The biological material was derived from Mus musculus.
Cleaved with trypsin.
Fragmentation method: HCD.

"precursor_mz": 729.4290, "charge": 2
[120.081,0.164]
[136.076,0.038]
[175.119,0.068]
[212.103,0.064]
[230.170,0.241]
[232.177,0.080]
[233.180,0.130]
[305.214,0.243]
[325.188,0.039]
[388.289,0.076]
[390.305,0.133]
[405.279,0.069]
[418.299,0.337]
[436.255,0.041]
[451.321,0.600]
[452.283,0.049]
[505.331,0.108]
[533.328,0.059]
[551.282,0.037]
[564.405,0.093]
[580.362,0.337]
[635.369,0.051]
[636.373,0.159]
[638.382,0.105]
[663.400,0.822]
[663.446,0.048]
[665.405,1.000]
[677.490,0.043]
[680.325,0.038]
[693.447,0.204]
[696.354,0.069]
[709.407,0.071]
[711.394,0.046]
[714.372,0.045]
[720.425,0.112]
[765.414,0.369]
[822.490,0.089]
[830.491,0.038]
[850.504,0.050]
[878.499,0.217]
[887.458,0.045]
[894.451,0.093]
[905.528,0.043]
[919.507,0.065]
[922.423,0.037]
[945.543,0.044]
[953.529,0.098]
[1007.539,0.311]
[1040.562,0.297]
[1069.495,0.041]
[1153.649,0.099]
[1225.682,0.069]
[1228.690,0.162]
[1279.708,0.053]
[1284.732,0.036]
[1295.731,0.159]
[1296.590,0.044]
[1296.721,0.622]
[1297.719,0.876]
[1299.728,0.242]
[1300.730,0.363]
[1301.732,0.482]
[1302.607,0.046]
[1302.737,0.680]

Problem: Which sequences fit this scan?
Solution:
* (tmtpro)-LSMEIEK(tmtpro) [99%]

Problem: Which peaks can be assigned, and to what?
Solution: 305.214 cleaved tag | 390.305 a1 | 418.299 b1 | 451.321 y1 | 505.331 b2 | 580.362 y2 | 636.373 b3 | 693.447 y3 | 720.425 prec-H2O(2+) | 765.414 b4 | 822.490 y4 | 850.504 a5 | 878.499 b5 | 953.529 y5 | 1007.539 b6 | 1040.562 y6

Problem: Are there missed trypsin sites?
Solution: The peptide contains none.

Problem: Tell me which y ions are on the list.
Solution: y1, y2, y3, y4, y5 and y6.

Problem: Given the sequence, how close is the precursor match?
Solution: From the calculated m/z, 729.4301, an error of -1.5 ppm follows.